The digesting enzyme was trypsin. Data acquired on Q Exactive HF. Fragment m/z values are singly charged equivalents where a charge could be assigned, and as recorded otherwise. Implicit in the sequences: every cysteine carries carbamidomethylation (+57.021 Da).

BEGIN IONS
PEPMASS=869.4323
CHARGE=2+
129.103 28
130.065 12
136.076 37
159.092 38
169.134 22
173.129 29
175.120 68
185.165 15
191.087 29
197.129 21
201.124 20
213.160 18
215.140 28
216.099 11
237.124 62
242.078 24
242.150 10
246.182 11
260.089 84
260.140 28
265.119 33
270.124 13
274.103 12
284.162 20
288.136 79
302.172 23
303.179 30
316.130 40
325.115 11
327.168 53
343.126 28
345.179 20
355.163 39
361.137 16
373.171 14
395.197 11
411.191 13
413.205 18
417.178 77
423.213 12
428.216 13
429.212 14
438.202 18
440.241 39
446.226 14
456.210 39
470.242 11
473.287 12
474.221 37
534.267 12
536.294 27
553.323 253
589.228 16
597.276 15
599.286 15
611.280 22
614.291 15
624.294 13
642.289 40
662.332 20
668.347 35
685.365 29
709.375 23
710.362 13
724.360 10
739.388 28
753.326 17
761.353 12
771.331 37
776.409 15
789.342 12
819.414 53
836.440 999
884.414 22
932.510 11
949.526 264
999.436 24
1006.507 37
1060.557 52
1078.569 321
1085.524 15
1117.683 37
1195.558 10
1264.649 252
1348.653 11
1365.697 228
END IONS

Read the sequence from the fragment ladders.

A precursor at m/z 869.4323 with charge 2+ means a neutral mass of 1736.850 Da.

Series: y; read from: C-terminus; start: water plus a proton (19.018):
y1 175.120: +156.102 = R
y2 303.179: +128.059 = Q
y3 440.241: +137.062 = H
y4 553.323: +113.082 = L/I
y5 668.347: +115.024 = D
y6 739.388: +71.041 = A
y7 836.440: +97.052 = P
y8 949.526: +113.086 = L/I
y9 1078.569: +129.043 = E
y10 1264.649: +186.080 = W
y11 1365.697: +101.048 = T
Last y -> MH+ (whole peptide): 372.16 = a mass that would fit W + W

For the b series, read from the N-terminus and start from a proton (1.007):
b 260.089: +259.082 = tentatively C(+57.02) + V, or M + Q, order unknown
b 373.171: +113.082 = L/I
b 474.221: +101.050 = T
b 789.342: +315.121 = tentatively E + W, order unknown

Combined: [259.082]LTWELPADLHQR. These steps give only the mass of each gap. L = Leu or Ile.

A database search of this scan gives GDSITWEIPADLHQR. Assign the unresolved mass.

GDS accounts for the 259.082 gap (calc. 259.080).
Its calculated mass is 1736.848 Da, and the precursor gives 1736.850.

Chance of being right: 99%
Explained peaks: 159.092 -> imm. W, 173.129 -> SI-28 internal, 175.120 -> y1, 197.129 -> IT-18 internal, 201.124 -> SI internal, 215.140 -> IT internal, 242.078 -> b3-18, 260.089 -> b3, 260.140 -> TW-28 internal, 270.124 -> TW-18 internal, 284.162 -> SIT-18 internal, 288.136 -> TW internal, 302.172 -> SIT internal, 303.179 -> y2, 316.130 -> WE internal, 345.179 -> a4, 355.163 -> b4-18, 373.171 -> b4, 417.178 -> TWE internal, 423.213 -> y3-17, 429.212 -> WEI internal, 440.241 -> y3, 446.226 -> a5, 456.210 -> b5-18, 474.221 -> b5, 534.267 -> PADLH internal, 536.294 -> y4-17, 553.323 -> y4, 642.289 -> b6-18, 662.332 -> PADLHQ internal, 668.347 -> y5, 739.388 -> y6, 761.353 -> a7, 771.331 -> b7-18, 789.342 -> b7, 819.414 -> y7-17, 836.440 -> y7, 884.414 -> b8-18, 949.526 -> y8, 1060.557 -> y9-18, 1078.569 -> y9, 1264.649 -> y10, 1365.697 -> y11